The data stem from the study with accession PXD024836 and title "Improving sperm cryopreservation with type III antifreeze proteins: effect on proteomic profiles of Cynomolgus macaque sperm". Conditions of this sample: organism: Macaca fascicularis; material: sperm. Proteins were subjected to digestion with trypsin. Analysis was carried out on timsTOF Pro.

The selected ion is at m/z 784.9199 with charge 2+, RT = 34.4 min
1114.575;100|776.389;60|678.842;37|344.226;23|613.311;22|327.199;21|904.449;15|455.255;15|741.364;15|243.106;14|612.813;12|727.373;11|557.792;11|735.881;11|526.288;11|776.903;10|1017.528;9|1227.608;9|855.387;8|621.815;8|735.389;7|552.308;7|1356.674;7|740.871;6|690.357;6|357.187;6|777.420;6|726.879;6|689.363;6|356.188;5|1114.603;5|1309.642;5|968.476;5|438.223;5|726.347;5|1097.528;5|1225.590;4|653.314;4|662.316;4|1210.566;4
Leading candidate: VLNQPLQSYHELK 0.99
Modifications: none
Monoisotopic mass: 1567.8358 Da
Mass error: -6.7 ppm
Explained intensity: 74%
Bond coverage: 10 of 12
Neutral mass: 1567.825 Da
Peptide ends: one end was not made by the enzyme
Order not shown by the fragments: H10-E11, L12-K13
What each peak is: y(9) at 1114.575, y(6) at 776.389, y(11) 2+ at 678.842, y(10)-NH3 2+ at 613.311, b(3) at 327.199, y(7) at 904.449, b(4) at 455.255, int NQ at 243.106, y(10)-H2O 2+ at 612.813, y(9) 2+ at 557.792, y(4) at 526.288, y(8) at 1017.528, y(10) 2+ at 621.815, y(12) 2+ at 735.389, b(5) at 552.308, y(11) at 1356.674, y(12)-NH3 2+ at 726.879, y(5) at 689.363, int LNQ at 356.188, b(11) at 1309.642, b(4)-NH3 at 438.223, int PLQSYH at 726.347, y(10)-NH3 at 1225.590